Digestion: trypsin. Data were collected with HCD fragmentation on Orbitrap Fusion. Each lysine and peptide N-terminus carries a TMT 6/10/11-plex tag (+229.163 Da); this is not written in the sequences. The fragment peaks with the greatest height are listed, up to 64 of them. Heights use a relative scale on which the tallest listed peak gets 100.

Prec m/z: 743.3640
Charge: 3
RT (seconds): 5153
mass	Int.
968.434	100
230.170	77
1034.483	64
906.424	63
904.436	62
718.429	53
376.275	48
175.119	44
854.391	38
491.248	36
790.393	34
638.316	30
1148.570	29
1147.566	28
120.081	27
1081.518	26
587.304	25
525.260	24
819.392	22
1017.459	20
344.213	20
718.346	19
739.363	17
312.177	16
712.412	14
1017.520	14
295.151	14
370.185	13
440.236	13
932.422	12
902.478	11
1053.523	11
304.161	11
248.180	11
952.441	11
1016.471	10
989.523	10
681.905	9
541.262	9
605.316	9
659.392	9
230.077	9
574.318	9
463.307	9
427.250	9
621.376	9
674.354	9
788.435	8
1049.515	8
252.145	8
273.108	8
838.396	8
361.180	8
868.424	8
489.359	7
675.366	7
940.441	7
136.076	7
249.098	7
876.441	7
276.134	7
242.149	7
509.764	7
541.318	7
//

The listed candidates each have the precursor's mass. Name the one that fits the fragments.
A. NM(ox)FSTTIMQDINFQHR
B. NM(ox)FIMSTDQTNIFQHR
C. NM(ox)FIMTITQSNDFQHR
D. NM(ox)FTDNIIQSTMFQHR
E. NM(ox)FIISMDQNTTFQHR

The answer is NM(ox)FTDNIIQSTMFQHR, option D. Looking at matched b and y ions, we get 7 for A, 7 for B, 7 for C, 16 for D and 7 for E.

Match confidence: 0.99
Marked peaks: 968.43 is b6, 230.17 is intact tag, 1034.48 is y8, 906.42 is y7, 904.44 is b6-CH4SO, 175.12 is y1, 854.39 is b5, 491.25 is b2, 790.39 is b5-CH4SO, 638.32 is b3, 1148.57 is y9 isotope, 1147.57 is y9, 120.08 is immonium F, 1081.52 is b7, 587.30 is y4, 819.39 is y6, 1017.46 is y8-NH3, 344.21 is b1, 718.35 is y5, 739.36 is b4, 312.18 is y2, 1017.52 is b7-CH4SO, 295.15 is y2-NH3, 440.24 is y3, 1053.52 is a7, 1016.47 is y8-H2O, 230.08 is internal-DN, 574.32 is b3-CH4SO, 427.25 is b2-CH4SO, 675.37 is b4-CH4SO, 940.44 is a6, 276.13 is internal-FQ, 242.15 is internal-IQ